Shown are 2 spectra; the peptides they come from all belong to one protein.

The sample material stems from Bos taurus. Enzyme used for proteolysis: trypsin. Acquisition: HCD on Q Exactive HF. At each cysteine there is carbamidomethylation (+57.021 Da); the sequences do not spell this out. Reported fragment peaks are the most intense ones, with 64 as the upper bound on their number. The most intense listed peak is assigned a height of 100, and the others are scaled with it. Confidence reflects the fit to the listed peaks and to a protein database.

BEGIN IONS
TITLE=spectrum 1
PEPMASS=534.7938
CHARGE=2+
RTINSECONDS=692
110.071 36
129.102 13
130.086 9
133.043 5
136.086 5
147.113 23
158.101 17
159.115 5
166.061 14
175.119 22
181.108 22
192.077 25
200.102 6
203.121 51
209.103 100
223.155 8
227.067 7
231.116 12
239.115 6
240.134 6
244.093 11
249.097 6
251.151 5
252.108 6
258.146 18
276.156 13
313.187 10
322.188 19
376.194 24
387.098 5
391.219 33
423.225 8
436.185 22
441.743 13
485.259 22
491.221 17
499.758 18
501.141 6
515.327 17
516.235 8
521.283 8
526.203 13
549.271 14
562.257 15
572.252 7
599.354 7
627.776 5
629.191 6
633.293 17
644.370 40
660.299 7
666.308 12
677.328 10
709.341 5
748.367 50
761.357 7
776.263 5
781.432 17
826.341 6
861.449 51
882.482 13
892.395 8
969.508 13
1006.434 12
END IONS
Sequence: VSTHEQIVR - 99%
Fragment annotation:
y5 644.370
Imm-H 110.071
y6++ 391.219
y8++ 485.259
y1 175.119
y6 781.432
y4 515.327
y8 969.508
y7 882.482
y7++ 441.743
a2 159.115

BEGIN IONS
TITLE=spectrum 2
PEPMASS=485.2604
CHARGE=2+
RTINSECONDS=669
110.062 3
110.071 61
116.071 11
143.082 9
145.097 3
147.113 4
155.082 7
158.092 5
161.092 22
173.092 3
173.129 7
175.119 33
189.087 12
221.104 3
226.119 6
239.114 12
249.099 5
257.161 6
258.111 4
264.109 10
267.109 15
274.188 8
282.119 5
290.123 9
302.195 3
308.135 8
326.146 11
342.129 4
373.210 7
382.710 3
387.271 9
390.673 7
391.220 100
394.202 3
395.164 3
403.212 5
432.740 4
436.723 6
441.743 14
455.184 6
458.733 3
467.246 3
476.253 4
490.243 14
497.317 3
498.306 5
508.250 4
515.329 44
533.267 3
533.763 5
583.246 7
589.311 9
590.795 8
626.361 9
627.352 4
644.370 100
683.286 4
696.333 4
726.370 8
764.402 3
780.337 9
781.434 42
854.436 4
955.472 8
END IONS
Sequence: STHEQIVR - 99%
Fragment annotation:
y6++ 391.220
y5 644.370
Imm-H 110.071
y4 515.329
y6 781.434
y1 175.119
a2 161.092
int(HE) 267.109
y7++ 441.743
int(TH) 239.114
b2 189.087
b3 326.146
y3 387.271
y5-H2O 626.361
b3-H2O 308.135
y2 274.188
b5 583.246
b4 455.184
y2-NH3 257.161
y4-NH3 498.306
y1-NH3 158.092
int(HE-H2O) 249.099
y5-NH3 627.352
int(HEQI) 508.250
precursor-H2O++ 476.253
b6 696.333
y7-H2O++ 432.740
int(TH-H2O) 221.104
y6-NH3 764.402
int(HEQ) 395.164
y4-H2O 497.317
y6-NH3++ 382.710

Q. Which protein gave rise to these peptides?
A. Keratin, type I cytoskeletal 14 (KRT14, F1MC11).

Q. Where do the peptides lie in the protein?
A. VSTHEQIVR (504-512), STHEQIVR (505-512).

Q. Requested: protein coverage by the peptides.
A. Together they cover 9 out of 515 residues (2%).